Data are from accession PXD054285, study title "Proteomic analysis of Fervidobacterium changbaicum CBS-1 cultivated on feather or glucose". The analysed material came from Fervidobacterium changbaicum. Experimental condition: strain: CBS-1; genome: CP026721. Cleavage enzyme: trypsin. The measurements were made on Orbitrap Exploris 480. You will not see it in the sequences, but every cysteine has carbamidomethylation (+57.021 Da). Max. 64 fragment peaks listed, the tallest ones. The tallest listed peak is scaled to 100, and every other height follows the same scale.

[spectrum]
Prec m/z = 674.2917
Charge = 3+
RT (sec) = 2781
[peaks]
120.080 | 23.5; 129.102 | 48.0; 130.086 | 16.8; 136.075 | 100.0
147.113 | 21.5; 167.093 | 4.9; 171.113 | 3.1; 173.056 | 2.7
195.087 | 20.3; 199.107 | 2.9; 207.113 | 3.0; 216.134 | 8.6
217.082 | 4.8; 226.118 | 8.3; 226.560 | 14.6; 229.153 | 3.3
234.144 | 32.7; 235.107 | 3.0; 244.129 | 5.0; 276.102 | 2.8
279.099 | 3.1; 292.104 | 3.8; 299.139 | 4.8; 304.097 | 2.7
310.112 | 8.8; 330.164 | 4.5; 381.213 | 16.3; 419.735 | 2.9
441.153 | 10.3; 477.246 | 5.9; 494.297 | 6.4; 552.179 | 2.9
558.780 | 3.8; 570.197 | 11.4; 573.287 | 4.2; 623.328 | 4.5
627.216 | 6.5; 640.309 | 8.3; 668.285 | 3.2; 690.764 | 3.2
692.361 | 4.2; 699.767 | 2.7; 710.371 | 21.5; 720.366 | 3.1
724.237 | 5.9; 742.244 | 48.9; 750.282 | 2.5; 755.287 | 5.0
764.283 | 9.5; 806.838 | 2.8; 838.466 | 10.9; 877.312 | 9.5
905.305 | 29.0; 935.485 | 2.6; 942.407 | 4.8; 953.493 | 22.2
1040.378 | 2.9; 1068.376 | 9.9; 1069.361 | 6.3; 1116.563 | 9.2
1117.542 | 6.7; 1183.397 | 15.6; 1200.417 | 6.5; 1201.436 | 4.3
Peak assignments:
147.113	y1
234.144	y2
381.213	y3
494.297	y4
710.371	y6
838.466	y7
419.735	y7 2+
953.493	y8
477.246	y8 2+
1116.563	y9
558.780	y9 2+
640.309	y10 2+
942.407	y16 2+
195.087	b2
310.112	b3
441.153	b4
570.197	b5
627.216	b6
742.244	b7
905.305	b8
1068.376	b9
1183.397	b10
699.767	b12 2+
764.283	b13 2+
129.102	y1-H2O
130.086	y1-NH3
216.134	y2-H2O
692.361	y6-H2O
935.485	y8-H2O
292.104	b3-H2O
552.179	b5-H2O
724.237	b7-H2O
690.764	b12-H2O 2+
755.287	b13-H2O 2+
167.093	a2
877.312	a8
1040.378	a9
668.285	parent-H2O 3+
173.056	internal-GD
207.113	internal-FS-CO
217.082	internal-SE
235.107	internal-FS
244.129	internal-DK
279.099	internal-DY
304.097	internal-GDM
330.164	internal-SEI
120.080	imm. F
136.075	imm. Y
Possible sequences:
#1 HGDMEGDYYDKSEIFSK [secure]
Modifications: none; Elemental formula: C88H125N21O32S; Monoisotopic mass: 2019.8520 Da; Share of listed intensity explained: 88%; Backbone bonds with an ion: 16 of 16; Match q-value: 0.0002; Protein match: Diguanylate cyclase (CBS1_03215, A0ABX5QQU9); Location: 147-163; Taxon: Fervidobacterium changbaicum; Precursor neutral mass: 2019.853 Da